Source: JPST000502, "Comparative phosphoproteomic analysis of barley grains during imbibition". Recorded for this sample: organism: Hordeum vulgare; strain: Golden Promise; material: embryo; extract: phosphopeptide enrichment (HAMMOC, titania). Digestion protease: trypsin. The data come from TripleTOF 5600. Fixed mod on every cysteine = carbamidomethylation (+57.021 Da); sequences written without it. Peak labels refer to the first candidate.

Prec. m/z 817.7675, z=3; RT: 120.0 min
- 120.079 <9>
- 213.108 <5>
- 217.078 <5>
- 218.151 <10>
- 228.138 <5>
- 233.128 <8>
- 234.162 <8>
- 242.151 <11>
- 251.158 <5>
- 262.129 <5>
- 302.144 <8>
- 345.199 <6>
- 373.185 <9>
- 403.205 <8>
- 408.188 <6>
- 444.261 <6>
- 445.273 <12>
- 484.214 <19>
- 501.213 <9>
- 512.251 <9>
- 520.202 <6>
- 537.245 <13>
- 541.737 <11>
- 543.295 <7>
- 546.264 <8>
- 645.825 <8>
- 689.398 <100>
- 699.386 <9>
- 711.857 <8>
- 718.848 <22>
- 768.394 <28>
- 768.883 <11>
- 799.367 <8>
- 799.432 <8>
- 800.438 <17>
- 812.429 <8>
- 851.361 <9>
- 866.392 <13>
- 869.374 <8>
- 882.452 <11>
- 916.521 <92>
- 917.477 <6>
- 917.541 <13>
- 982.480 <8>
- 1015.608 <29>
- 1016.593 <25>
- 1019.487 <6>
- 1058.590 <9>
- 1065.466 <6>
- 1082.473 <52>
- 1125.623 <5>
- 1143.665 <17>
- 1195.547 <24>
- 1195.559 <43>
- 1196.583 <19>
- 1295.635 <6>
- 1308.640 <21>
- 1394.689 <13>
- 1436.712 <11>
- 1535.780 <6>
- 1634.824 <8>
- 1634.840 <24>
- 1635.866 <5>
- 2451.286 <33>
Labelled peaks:
imm. F 120.079
y2 218.151
internal-LQ 242.151
y7²⁺ 345.199
internal-QPF 373.185
y5 445.273
b5 537.245
b10²⁺ 541.737
internal-PFGAVA 543.295
b12-H2O²⁺ 645.825
y7 689.398
b13²⁺ 718.848
b14²⁺ 768.394
y8-NH3 800.438
b8 866.392
y9 916.521
y10 1015.608
b10-NH3 1065.466
b10 1082.473
y11 1143.665
b11 1195.559
b12 1308.640
b13 1436.712
b14 1535.780
b15 1634.840
p 2451.286
ID: NVGHEISETDLLQVVQPFGAVAK
Match probability: 0.99
Monoisotopic mass: 2450.2805 Da
Precursor mass error: +0.1 ppm
Explained intensity: 64%